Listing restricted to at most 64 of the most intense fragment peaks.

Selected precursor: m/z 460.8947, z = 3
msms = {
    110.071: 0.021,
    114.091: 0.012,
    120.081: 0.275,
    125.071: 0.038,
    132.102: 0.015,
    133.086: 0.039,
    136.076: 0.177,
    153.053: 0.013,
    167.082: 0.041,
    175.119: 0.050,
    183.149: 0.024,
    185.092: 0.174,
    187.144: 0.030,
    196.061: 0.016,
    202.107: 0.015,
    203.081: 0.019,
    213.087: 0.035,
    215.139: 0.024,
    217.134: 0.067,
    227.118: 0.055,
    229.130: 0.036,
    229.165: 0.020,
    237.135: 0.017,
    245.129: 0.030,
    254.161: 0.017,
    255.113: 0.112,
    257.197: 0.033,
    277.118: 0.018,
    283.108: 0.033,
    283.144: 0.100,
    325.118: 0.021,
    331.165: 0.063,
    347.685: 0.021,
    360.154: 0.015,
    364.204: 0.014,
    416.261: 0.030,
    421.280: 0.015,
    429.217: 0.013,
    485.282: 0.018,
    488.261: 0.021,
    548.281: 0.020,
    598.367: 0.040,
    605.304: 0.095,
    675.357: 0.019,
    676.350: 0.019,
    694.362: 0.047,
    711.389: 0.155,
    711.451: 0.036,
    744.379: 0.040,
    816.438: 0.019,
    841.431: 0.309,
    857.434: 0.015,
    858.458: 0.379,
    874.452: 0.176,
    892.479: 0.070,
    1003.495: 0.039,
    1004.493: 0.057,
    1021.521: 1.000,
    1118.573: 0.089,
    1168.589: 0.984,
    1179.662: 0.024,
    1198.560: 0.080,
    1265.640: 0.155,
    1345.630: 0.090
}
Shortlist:
  DPFYPRGPREF [99%]
Modified residues: none; Chemical formula: C65H89N17O17; Calculated mass: 1379.6622 Da; Bonds covered: 6 of 10; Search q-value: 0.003; Residues whose order the peaks leave open: P5-R6, P8-F11
Annotation:
| m/z | ion |
|---|---|
| 120.081 | F immonium |
| 136.076 | Y immonium |
| 185.092 | a_2 |
| 213.087 | b_2 |
| 217.134 | int(PF-CO) |
| 245.129 | int(PF) |
| 254.161 | int(PR) |
| 277.118 | y_2-H2O |
| 360.154 | b_3 |
| 548.281 | y_4 |
| 605.304 | y_5 |
| 744.379 | y_6-NH3 |
| 841.431 | y_7-NH3 |
| 858.458 | y_7 |
| 1004.493 | y_8-NH3 |
| 1021.521 | y_8 |
| 1168.589 | y_9 |
| 1198.560 | b_10-NH3 |
| 1265.640 | y_10 |

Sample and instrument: Sample organism: Homo sapiens. Experimental condition: material: lung tumor tissue; clinical group: non-small cell lung carcinoma; extract: MHC class I immunoprecipitation (W6/32), eluted peptides. Take into account that no protease digestion was applied to these peptides. Recorded on orbitrap.